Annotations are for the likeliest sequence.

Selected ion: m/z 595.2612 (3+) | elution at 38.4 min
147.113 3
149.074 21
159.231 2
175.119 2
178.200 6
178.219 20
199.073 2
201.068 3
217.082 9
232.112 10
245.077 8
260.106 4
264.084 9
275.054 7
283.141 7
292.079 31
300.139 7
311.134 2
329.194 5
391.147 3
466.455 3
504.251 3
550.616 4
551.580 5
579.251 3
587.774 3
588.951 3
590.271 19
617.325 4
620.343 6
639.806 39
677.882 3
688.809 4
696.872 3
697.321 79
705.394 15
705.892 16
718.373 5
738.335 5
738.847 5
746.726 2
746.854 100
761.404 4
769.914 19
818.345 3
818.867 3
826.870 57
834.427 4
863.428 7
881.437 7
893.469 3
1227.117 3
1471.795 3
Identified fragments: 175.119: y1+, 232.112: internal-C[Carbamidomethyl]V-CO, 260.106: internal-C[Carbamidomethyl]V, 264.084: a2+, 292.079: b2+, 329.194: y3+, 391.147: b3+, 551.580: y13+++, 590.271: y9++, 639.806: y10++, 688.809: y11-NH3++, 697.321: y11++, 738.335: y12-NH3++, 746.854: y12++, 826.870: y13++
Potential peptides:
- MC[Carbamidomethyl]VDVNEC[Carbamidomethyl]QRYPGR (99%)
Mods: carbamidomethylation on C2 and carbamidomethylation on C8
Chemical formula: C71H114N24O24S3
Precursor error: +1.0 ppm
Share of listed intensity explained: 62%
Backbone bonds with an ion: 7 of 13
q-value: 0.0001
Protein match: Fibulin-1 (FBLN1, F6PLV7)
Protein positions: 396-409
Taxon: Macaca mulatta
Order taken from the database: N6-Y11, P12-G13

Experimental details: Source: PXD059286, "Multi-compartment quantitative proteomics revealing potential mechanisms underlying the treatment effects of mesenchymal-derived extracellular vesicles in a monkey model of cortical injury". In terms of species, the sample is from Macaca mulatta. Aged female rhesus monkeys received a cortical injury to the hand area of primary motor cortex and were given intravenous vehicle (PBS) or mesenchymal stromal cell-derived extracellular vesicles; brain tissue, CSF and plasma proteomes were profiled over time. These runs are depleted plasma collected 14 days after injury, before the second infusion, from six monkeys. Sample details: material: depleted plasma; health: cortical injury of primary motor cortex; time: 14 days after injury (before second infusion). Proteins were cut into peptides with trypsin. Instrument and fragmentation method: Orbitrap Fusion Lumos, HCD.